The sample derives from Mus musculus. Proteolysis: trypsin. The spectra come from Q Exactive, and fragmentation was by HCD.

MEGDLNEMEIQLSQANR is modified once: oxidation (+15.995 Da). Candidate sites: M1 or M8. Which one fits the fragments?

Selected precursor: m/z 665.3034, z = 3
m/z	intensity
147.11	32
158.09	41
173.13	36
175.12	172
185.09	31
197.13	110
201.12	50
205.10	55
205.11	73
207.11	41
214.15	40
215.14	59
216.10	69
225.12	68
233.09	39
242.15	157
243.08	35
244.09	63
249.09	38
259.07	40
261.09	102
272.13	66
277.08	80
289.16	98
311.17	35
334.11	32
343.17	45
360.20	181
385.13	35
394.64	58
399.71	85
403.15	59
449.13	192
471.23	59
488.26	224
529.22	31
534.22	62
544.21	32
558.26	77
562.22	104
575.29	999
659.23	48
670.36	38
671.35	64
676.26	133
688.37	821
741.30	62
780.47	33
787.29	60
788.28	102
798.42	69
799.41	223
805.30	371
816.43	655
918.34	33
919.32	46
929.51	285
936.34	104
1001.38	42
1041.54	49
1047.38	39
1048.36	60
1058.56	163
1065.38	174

Supporting ion data: b4 at 449.13, b6 at 676.26 and b7 at 805.30. Fit: M1, not M8. Position of the modification: M1. Written out: M(+15.99)EGDLNEMEIQLSQANR.

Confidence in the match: 99%
Interpreted peaks:
158.09  y1-17
173.13  int LS-28
175.12  y1
201.12  int LS
214.15  int IQ-28
216.10  int SQ
233.09  int EM-28
242.15  int IQ
243.08  int EM-18
244.09  int NE
249.09  a2
259.07  b2-18
261.09  int EM
272.13  y2-17
277.08  b2
289.16  y2
334.11  b3
343.17  y3-17
360.20  y3
385.13  b4-64
399.71  y7-18^2
449.13  b4
471.23  y4-17
488.26  y4
534.22  a5
544.21  b5-18
558.26  y5-17
562.22  b5
575.29  y5
659.23  b6-17
670.36  y6-18
671.35  y6-17
676.26  b6
688.37  y6
741.30  b7-64
787.29  b7-18
788.28  b7-17
798.42  y7-18
799.41  y7-17
805.30  b7
816.43  y7
918.34  b8-18
919.32  b8-17
929.51  y8
936.34  b8
1001.38  b9-64
1041.54  y9-17
1047.38  b9-18
1048.36  b9-17
1058.56  y9
1065.38  b9